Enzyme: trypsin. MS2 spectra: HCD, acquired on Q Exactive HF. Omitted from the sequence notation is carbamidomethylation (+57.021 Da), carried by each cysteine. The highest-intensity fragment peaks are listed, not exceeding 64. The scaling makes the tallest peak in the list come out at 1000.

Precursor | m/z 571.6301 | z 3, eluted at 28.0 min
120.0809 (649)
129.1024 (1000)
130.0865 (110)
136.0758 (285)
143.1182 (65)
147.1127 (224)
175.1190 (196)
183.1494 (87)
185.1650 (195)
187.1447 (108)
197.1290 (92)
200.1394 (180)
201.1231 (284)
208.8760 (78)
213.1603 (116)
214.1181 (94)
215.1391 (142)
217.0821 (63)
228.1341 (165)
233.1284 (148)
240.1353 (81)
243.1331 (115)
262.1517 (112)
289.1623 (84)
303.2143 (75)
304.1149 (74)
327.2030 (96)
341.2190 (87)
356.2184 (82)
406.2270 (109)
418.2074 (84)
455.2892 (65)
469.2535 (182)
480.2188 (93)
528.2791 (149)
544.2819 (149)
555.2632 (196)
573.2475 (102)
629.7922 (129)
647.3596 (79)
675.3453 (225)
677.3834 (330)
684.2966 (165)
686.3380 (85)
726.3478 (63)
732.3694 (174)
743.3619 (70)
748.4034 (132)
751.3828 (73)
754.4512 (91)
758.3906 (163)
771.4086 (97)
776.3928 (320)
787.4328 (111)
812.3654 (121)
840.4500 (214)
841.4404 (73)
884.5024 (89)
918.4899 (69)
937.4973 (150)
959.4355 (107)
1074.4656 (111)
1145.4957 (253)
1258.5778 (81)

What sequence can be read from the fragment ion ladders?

The precursor's neutral mass is 1711.868 Da, given m/z 571.6301 and charge 3+.

Take water plus a proton (19.018) as the start and read the y series from the C-terminus:
y1 175.1190: +156.1012 = R
y2 289.1623: +114.0433 = N
y3 418.2074: +129.0451 = E
y4 555.2632: +137.0558 = H
y5 684.2966: +129.0334 = E
y6 812.3654: +128.0688 = Q
y7 959.4355: +147.0701 = F
y8 1074.4656: +115.0301 = D
y9 1145.4957: +71.0301 = A
y10 1258.5778: +113.0821 = L/I
Step from the final y ion to the whole peptide (MH+): 454.30 = residues left unassigned

b ladder as read from the N-terminus, with a proton (1.007) as the base:
b 455.2892: +454.2819 = residues left unassigned
b 754.4512: +299.1620 = possibly L/I + W

These singly charged ions give only part of the sequence: <454.2819>LADFQEHENR. Each L may be isoleucine.

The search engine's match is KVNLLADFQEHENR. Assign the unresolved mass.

454.2819 Da is KVNL, whose residues add up to 454.290.
Peptide mass: 1711.864 Da (calculated).

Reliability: 99%
Matched peaks: 175.12: y1 | 289.16: y2 | 418.21: y3 | 555.26: y4 | 684.30: y5 | 812.37: y6 | 959.44: y7 | 480.22: y7^2+ | 1074.47: y8 | 1145.50: y9 | 573.25: y9^2+ | 1258.58: y10 | 629.79: y10^2+ | 686.34: y11^2+ | 743.36: y12^2+ | 455.29: b4 | 754.45: b7 | 884.50: b8-NH3 | 327.20: VNL internal | 341.22: NLL internal | 120.08: immonium F
Likely also present: LREEFTPYGTITSAK, charge 3, m/z 571.63; its peaks: 147.11: y1 | 406.23: y4 | 528.28: b4 | 675.35: b5 | 677.38: y7 | 776.39: b6 | 840.45: y8 | 937.50: y9